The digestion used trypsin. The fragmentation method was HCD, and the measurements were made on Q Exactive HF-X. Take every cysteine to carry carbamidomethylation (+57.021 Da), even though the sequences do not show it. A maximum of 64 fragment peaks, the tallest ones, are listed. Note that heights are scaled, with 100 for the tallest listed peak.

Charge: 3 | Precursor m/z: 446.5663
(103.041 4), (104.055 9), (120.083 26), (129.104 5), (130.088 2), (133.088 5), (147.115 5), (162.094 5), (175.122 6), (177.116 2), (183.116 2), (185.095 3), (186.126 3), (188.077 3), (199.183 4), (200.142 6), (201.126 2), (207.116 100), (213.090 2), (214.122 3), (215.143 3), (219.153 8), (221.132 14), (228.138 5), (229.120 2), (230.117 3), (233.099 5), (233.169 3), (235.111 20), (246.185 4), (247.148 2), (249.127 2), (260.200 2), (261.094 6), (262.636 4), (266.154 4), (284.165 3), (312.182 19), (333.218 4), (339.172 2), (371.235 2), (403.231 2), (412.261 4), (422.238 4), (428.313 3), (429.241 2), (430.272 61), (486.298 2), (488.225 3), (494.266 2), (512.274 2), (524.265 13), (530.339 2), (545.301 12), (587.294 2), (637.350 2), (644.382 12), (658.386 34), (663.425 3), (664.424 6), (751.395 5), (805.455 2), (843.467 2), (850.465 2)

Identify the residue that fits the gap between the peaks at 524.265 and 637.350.
The step is 113.085; leucine or isoleucine (L/I) has residue mass 113.084 and matches it.

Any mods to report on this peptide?
Nope.

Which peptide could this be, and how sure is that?
MEINVNLPDHR
Confidence in the match: secure, 99%
Next best: -

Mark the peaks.
M immonium = 104.055, y1 = 175.122, a2 = 233.099, b2 = 261.094, y4++ = 262.636, y2 = 312.182, b4 = 488.225, y4 = 524.265, b5 = 587.294, y5 = 637.350, y6 = 751.395, y7 = 850.465
Likely also present: SFLDPSVK, 2+, precursor 446.75. Ions: y1 = 147.115, b2 = 235.111, y2 = 246.185, y3 = 333.218, y4 = 430.272, y5 = 545.301, y6 = 658.386, y7 = 805.455